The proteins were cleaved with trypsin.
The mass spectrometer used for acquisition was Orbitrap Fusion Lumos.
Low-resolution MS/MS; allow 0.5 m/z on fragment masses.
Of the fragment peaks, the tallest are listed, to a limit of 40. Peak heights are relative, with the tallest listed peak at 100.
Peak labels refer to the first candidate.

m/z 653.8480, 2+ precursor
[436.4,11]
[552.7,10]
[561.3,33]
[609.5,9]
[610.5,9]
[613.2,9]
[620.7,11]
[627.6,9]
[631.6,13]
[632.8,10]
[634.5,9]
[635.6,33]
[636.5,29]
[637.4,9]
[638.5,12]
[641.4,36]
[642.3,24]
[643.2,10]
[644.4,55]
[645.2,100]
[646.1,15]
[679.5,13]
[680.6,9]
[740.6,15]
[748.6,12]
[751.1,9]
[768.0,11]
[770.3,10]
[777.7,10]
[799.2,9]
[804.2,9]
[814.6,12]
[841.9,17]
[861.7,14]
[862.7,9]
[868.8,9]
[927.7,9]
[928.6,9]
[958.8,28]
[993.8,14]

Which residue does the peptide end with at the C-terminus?
Lysine, written K.

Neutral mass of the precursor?
1305.681 Da, which is the difference m/z − 1.00728 multiplied by 2.

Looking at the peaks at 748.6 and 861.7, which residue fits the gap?
Gap: 113.1 | Match: leucine or isoleucine (L/I) | Residue mass: 113.1

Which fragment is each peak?
645.2	precursor-H2O²⁺
561.3	y11²⁺
740.6	b8-H2O
861.7	y8
748.6	y7
436.4	y4
620.7	y6
862.7	y8 13C
610.5	y12²⁺

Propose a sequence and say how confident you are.
SVTSAIQALDSSK (0.98)

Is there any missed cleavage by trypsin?
The peptide contains none.